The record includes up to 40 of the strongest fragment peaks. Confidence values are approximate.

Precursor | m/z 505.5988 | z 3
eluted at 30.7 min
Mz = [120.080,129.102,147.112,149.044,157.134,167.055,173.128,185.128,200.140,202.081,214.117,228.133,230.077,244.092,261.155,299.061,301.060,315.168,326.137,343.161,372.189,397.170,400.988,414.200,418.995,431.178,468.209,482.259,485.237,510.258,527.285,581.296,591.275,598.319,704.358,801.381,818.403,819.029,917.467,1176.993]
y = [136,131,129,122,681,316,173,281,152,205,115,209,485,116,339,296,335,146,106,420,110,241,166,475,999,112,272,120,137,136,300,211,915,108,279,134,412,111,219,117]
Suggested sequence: AIDNLAVNLSNENK
Confidence in the match: confident
Chemical formula: C63H107N19O24
Calculated monoisotopic mass: 1513.7736 Da
Precursor mass error: +0.6 ppm
Bonds covered: 9 of 13
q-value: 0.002
Observed mass: 1513.775 Da
Order not fixed by the main ion series: A1-I2, D3-N4, S10-E12
Annotated peaks: y_1 = 147.112, y_2 = 261.155, y_5 = 591.275, y_6 = 704.358, y_7 = 818.403, y_8 = 917.467, b_2 = 185.128, b_4 = 414.200, b_5 = 527.285, b_6 = 598.319, y_1-H2O = 129.102, y_3-H2O = 372.189, y_7-NH3 = 801.381, b_4-NH3 = 397.170, b_5-NH3 = 510.258, b_6-NH3 = 581.296, a_2 = 157.134, int(NL-CO) = 200.140, int(SN) = 202.081, int(VN) = 214.117, int(NL) = 228.133, int(DN) = 230.077, int(NE) = 244.092, int(NLS) = 315.168, int(IDN) = 343.161

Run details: The protein sample was treated with trypsin for digestion. How were the spectra acquired? On Q Exactive HF, using HCD.